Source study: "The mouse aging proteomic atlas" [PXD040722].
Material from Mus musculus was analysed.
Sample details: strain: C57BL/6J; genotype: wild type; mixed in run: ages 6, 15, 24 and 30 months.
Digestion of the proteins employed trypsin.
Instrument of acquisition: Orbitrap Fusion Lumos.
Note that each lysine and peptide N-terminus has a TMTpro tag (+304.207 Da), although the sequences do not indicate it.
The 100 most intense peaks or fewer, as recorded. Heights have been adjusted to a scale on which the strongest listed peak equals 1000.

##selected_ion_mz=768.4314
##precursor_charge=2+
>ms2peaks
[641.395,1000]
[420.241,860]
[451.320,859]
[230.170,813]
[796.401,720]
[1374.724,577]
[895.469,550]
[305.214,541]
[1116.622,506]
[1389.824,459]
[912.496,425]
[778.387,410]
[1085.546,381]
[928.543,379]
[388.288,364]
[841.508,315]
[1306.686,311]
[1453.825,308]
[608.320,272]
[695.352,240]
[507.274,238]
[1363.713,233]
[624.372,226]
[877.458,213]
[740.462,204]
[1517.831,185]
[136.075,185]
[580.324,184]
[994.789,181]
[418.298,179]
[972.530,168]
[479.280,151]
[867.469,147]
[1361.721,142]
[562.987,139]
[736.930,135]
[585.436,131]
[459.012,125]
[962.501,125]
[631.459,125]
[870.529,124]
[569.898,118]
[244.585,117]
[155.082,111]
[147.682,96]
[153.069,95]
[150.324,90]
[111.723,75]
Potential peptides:
1) DSTSTVW[Trp->Kynurenin]K - strong
PTMs: oxidation to kynurenine on W7; Formula: C55[13C]14H112N12[15N]4O22; Calculated mass: 1534.8488 Da; Mass error: -0.4 ppm; Cleavages seen: 7 of 7; From protein: Eukaryotic translation initiation factor 4E type 3 (Eif4e3, Q9DBB5); Organism: Mus musculus; Precursor neutral mass: 1534.848 Da
Fragment ions:
y1 +K	451.320
y2 +W[Trp->Kynurenin]	641.395
y3 +V	740.462
y4 +T	841.508
y5 +S	928.543
y7 +ST	1116.622
b1 +D	420.241
b2 +S	507.274
b3 +T	608.320
b4 +S	695.352
b5 +T	796.401
b6 +V	895.469
b7 +W[Trp->Kynurenin]	1085.546
y2-17	624.372
b5-18	778.387
b6-18	877.458
a2	479.280
a3	580.324
a6	867.469
whole tag	305.214